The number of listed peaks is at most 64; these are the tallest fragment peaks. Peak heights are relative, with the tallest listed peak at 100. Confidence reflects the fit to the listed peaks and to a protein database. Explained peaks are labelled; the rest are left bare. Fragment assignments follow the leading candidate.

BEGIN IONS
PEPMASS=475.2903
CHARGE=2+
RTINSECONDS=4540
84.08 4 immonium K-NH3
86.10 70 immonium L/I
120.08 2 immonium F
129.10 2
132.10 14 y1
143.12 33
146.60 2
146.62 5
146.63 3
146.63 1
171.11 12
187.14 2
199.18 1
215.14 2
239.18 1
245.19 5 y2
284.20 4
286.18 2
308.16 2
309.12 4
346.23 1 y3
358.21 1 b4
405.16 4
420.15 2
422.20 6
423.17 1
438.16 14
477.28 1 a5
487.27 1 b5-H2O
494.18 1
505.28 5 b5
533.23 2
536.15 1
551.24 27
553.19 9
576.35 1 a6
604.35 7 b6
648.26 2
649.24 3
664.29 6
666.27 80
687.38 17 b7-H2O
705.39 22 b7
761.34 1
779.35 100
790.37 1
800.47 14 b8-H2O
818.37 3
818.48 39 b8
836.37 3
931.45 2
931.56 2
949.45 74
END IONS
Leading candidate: KGTAFVTLL
Probability: 0.99
Modified residues: none; Precursor mass error: +1.7 ppm; Matched intensity: 33%; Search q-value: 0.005; Precursor neutral mass: 948.566 Da

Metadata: The sample was prepared from Homo sapiens. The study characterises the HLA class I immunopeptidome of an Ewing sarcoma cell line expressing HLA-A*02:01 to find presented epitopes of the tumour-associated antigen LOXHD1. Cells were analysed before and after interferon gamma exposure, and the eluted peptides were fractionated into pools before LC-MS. Recorded for this sample: run type: fraction series; strain: SK-N-MC expressing HLA-A*02:01; material: cells; health: Ewing sarcoma; treatment: untreated; extract: HLA class I peptides (bb7.2 immunoprecipitation); fraction: 10. Note that the peptides were measured with no protease digestion. Instrument = Orbitrap Fusion.